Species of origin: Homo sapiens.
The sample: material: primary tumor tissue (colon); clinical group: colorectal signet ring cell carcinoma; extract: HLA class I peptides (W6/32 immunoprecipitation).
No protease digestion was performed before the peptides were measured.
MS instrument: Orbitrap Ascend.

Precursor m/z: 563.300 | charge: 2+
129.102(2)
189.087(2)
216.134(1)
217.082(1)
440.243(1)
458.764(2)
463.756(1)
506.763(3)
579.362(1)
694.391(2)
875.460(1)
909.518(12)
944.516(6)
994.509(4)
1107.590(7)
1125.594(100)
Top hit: SESKDRKLY, almost certain, 99%
Mods: none
Formula: C48H80N14O17
Theoretical neutral mass: 1124.5826 Da
Intensity explained: 86%
Cleavages seen: 4 of 8
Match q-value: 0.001
Protein's organism: Homo sapiens
Residues whose order the peaks leave open: S1-E2, S3-K4, R6-L8
Annotation: 189.087 -> a2, 217.082 -> b2, 463.756 -> b8-H2O(2+), 579.362 -> y4, 694.391 -> y5, 909.518 -> y7, 944.516 -> b8, 1125.594 -> precursor